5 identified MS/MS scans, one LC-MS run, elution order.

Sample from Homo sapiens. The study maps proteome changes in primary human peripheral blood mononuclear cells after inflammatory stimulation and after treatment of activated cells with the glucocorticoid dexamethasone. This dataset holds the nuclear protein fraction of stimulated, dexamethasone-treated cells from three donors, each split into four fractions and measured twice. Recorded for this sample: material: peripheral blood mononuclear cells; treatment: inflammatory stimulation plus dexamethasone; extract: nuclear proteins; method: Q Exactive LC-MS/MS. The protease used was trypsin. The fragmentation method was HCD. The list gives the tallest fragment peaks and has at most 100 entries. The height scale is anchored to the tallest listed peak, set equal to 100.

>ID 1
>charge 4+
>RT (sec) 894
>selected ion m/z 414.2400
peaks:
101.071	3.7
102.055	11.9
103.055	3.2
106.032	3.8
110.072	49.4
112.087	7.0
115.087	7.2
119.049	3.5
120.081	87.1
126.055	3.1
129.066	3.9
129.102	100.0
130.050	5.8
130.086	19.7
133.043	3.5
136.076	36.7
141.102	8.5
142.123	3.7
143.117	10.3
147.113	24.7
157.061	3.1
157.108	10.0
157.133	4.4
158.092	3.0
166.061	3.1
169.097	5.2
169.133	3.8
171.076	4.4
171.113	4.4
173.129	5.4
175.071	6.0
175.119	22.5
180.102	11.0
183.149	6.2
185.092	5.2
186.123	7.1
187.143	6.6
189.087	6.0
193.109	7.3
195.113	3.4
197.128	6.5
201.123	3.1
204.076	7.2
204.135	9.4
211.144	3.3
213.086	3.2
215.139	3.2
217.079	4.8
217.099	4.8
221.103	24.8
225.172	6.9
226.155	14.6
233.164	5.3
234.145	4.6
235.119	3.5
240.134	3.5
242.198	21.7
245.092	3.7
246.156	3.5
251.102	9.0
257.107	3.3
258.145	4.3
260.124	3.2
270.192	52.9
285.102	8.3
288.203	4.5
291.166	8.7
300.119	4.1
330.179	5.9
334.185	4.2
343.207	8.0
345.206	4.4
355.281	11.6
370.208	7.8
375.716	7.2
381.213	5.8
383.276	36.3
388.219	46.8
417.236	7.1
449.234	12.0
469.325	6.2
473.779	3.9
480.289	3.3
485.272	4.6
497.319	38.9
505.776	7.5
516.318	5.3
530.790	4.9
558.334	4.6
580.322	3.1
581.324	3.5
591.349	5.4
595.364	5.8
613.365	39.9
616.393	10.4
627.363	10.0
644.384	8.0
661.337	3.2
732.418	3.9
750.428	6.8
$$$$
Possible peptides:
1. RILNFLM[Oxidation]HPKPSGK (prob. 90%)
Modified residues: oxidation on M7 | Formula: C75H124N22O18S | Protein match: Protein DEK (DEK, P35659) | Taxon: Homo sapiens
Fragment annotation:
y1 147.113
y2 204.135
y3 291.166
y4 388.219
y5 516.318
y6 613.365
y7 750.428
y7++ 375.716
y8++ 449.234
y9++ 505.776
b2 270.192
b3 383.276
b4 497.319
b5 644.384
y1-H2O 129.102
y1-NH3 130.086
y2-H2O 186.123
y4-H2O 370.208
y7-H2O 732.418
y8-CH4SO++ 417.236
y9-CH4SO++ 473.779
b4-NH3 480.289
b5-NH3 627.363
a2 242.198
a3 355.281
a4 469.325
a5 616.393
int(PS) 185.092
int(PK) 226.155
int(HP) 235.119
int(M[Oxidation]H-CO) 257.107
int(M[Oxidation]H) 285.102
Imm-H 110.072
Imm-R-NH3 112.087
Imm-F 120.081

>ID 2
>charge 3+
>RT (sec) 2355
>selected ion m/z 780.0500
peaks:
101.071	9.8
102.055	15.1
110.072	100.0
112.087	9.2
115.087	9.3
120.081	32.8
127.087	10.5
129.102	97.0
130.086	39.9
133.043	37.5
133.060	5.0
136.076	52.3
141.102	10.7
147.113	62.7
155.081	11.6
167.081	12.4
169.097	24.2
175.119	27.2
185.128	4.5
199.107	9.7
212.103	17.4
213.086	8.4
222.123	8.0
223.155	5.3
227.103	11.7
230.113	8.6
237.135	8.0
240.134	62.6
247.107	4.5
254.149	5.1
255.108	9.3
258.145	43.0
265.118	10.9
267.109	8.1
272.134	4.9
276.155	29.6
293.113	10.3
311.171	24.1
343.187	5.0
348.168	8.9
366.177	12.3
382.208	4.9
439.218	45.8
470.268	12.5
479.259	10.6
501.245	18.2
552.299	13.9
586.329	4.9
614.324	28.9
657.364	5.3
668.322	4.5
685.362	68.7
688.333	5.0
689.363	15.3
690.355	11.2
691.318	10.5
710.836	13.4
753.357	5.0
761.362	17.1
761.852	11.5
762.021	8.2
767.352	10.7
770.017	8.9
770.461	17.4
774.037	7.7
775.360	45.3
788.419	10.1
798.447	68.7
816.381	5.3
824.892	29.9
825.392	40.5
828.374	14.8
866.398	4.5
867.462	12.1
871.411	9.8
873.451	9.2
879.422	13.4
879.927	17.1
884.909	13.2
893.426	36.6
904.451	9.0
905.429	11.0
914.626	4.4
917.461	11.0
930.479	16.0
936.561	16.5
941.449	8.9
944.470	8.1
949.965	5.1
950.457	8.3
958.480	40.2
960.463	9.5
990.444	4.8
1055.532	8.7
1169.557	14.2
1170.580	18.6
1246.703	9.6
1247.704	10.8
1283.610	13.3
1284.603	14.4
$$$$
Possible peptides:
1. DRTQIAIC[Carbamidomethyl]PNNHEVHIYEK isolated at M+1 (prob. 90%)
Modified residues: carbamidomethylation on C8 | Formula: C100H157N31O32S | Protein match: Actin-related protein 2/3 complex subunit 1B (ARPC1B, O15143) | Taxon: Homo sapiens
Fragment annotation:
y1 147.113
y2 276.155
y3 439.218
y4 552.299
y5 689.363
y6 788.419
y7 917.461
b2 272.134
b4 501.245
b5 614.324
b6 685.362
b6++ 343.187
b7 798.447
b8 958.480
b9 1055.532
b10 1169.557
b11 1283.610
b12++ 710.836
b13++ 775.360
b14++ 824.892
b15++ 893.426
b16++ 949.965
y1-H2O 129.102
y1-NH3 130.086
y2-H2O 258.145
y12-H2O++ 761.362
y12-NH3++ 761.852
b2-NH3 255.108
b8-NH3 941.449
b14-NH3++ 816.381
b15-NH3++ 884.909
a5 586.329
a6 657.364
a8 930.479
parent-NH3+++ 774.037
int(IA) 185.128
int(PN) 212.103
int(TQ) 230.113
int(VH) 237.135
int(YE-CO) 265.118
int(HE) 267.109
int(YE) 293.113
int(HEV-H2O) 348.168
int(HEV) 366.177
int(EVHI) 479.259
int(PNNHEV) 691.318
Imm-Q 101.071
Imm-E 102.055
Imm-H 110.072
Imm-R-NH3 112.087
Imm-C(cam) 133.043
Imm-Y 136.076
b14++ isotope 825.392
b11 isotope 1284.603

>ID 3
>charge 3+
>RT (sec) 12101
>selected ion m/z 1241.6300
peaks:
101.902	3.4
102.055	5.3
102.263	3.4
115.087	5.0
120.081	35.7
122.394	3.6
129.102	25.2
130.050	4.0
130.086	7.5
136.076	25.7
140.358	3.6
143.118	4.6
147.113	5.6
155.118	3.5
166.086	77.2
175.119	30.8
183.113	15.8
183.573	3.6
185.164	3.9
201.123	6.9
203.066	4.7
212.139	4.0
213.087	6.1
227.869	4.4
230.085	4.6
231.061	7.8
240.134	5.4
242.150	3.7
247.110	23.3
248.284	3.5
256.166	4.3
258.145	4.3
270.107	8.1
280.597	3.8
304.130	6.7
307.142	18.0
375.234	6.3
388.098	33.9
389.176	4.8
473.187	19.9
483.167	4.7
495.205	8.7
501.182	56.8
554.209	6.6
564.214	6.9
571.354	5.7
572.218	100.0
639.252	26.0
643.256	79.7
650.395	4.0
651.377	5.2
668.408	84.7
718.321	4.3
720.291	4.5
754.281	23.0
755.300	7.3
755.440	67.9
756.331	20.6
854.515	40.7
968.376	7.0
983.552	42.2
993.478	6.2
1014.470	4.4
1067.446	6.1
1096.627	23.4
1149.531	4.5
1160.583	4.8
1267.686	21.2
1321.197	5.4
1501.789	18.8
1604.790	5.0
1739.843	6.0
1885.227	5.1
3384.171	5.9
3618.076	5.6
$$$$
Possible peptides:
1. VM[Oxidation]GPDFGYVTRGPQTGGISGLDSFGNLEVSPPVTVR (prob. 90%)
Modified residues: oxidation on M2 | Formula: C164H256N44O53S | Protein match: Protein-arginine deiminase type-4 (PADI4, Q9UM07) | Taxon: Homo sapiens
Fragment annotation:
y1 175.119
y3 375.234
y5 571.354
y6 668.408
y7 755.440
y8 854.515
y9 983.552
y10 1096.627
y12 1267.686
y14 1501.789
b2 247.110
b3 304.130
b7 720.291
y6-H2O 650.395
y6-NH3 651.377
b2-CH4SO 183.113
b3-CH4SO 240.134
int(GIS) 258.145
int(GPD) 270.107
Imm-E 102.055
Imm-F 120.081
Imm-Y 136.076

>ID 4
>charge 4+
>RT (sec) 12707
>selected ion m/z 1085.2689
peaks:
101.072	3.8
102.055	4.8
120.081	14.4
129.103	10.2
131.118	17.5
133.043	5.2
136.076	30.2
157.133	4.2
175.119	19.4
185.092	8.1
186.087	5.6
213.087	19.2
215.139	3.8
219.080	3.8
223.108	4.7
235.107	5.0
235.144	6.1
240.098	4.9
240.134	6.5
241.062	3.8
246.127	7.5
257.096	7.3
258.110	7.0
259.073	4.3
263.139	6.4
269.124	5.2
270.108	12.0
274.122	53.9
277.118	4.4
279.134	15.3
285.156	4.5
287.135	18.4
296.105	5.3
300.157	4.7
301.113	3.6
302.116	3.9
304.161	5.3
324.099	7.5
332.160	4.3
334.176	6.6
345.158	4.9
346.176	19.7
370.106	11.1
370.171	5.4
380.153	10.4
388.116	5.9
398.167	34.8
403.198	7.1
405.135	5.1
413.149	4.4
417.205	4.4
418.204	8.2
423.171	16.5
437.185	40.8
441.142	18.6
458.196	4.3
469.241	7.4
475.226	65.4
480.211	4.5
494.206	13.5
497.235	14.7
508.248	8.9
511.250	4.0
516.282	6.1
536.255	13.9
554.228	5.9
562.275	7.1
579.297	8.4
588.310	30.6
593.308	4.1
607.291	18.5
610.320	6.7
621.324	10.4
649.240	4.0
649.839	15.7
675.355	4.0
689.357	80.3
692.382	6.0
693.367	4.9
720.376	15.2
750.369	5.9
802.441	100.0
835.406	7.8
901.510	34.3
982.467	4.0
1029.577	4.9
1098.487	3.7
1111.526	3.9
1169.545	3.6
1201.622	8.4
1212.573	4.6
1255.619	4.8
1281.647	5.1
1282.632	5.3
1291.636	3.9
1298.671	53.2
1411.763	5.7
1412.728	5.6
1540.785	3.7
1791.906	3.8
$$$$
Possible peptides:
1. LC[Carbamidomethyl]YVALDFEQEM[Oxidation]ATAASSSSLEKSYELPDGQVITIGNER (prob. 99%)
Modified residues: carbamidomethylation on C2 and oxidation on M12 | Formula: C186H293N47O68S2
Fragment annotation:
y1 175.119
y2 304.161
y3 418.204
y4 475.226
y5 588.310
y6 689.357
y7 802.441
y8 901.510
y9 1029.577
y11 1201.622
y12 1298.671
y12++ 649.839
y13 1411.763
y14 1540.785
b2 274.122
b3 437.185
b4 536.255
b5 607.291
b6 720.376
b7 835.406
b8 982.467
y2-NH3 287.135
y4-NH3 458.196
y12-NH3 1281.647
a2 246.127
a5 579.297
a6 692.382
int(PD-CO) 185.092
int(GQ) 186.087
int(PD) 213.087
int(IT) 215.139
int(M[Oxidation]A) 219.080
int(YV-CO) 235.144
int(EQ-H2O) 240.098
int(EQ) 258.110
int(YV) 263.139
int(PDG) 270.108
int(FE) 277.118
int(GQV) 285.156
int(C[Carbamidomethyl]Y-CO) 296.105
int(ALD) 300.157
int(DGQ) 301.113
int(C[Carbamidomethyl]Y) 324.099
int(YVA) 334.176
int(PDGQ) 398.167
int(C[Carbamidomethyl]YV) 423.171
int(C[Carbamidomethyl]YVA) 494.206
int(PDGQV) 497.235
int(PDGQVI) 610.320
Imm-Q 101.072
Imm-E 102.055
Imm-F 120.081
Imm-C(cam) 133.043
Imm-Y 136.076

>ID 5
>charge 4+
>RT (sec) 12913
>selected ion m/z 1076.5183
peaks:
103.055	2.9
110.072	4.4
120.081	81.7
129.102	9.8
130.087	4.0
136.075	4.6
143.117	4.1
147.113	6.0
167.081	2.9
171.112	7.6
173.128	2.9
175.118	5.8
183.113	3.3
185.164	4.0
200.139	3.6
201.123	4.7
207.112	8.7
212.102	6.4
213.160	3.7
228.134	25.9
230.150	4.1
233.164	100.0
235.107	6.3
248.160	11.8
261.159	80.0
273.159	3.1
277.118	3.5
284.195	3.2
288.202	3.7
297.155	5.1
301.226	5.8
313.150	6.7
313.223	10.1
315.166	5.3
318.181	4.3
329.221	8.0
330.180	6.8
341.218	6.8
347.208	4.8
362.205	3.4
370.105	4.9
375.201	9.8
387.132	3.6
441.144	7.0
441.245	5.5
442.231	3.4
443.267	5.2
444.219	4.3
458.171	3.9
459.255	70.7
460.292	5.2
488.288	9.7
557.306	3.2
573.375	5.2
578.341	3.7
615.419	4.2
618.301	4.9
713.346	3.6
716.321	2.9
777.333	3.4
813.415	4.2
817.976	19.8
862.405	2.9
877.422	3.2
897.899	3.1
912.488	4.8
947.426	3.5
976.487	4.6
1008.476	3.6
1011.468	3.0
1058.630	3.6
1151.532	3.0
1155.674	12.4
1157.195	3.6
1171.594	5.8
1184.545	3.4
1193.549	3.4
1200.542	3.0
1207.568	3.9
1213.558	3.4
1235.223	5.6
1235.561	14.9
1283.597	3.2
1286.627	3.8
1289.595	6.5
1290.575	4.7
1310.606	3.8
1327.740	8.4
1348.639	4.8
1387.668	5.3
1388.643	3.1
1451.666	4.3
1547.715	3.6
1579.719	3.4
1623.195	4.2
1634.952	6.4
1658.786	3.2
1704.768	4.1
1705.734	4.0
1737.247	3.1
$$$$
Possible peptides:
1. LFIGGLSFETTDESLRSHFEQWGTLTDC[Carbamidomethyl]VVM[Oxidation]RDPNTK (prob. 90%)
Modified residues: carbamidomethylation on C28 and oxidation on M31 | Formula: C188H288N50O62S2
Fragment annotation:
y1 147.113
y2 248.160
y3 362.205
y4 459.255
y7 877.422
y8 976.487
y10++ 618.301
y12 1451.666
y34+++ 1310.606
b2 261.159
b5 488.288
b19+++ 713.346
y1-H2O 129.102
y1-NH3 130.087
y2-H2O 230.150
y4-H2O 441.245
y4-NH3 442.231
y8-CH4SO 912.488
y10-CH4SO 1171.594
y12-CH4SO 1387.668
y13-NH3 1547.715
a2 233.164
a5 460.292
int(IG-CO) 143.117
int(IG) 171.112
int(LS-CO) 173.128
int(LS-H2O) 183.113
int(LS) 201.123
int(SF-CO) 207.112
int(PN) 212.102
int(IGG) 228.134
int(SF) 235.107
int(FE) 277.118
int(PNT) 313.150
int(GGLS) 315.166
int(FIG) 318.181
int(IGGL) 341.218
int(FIGG) 375.201
Imm-H 110.072
Imm-F 120.081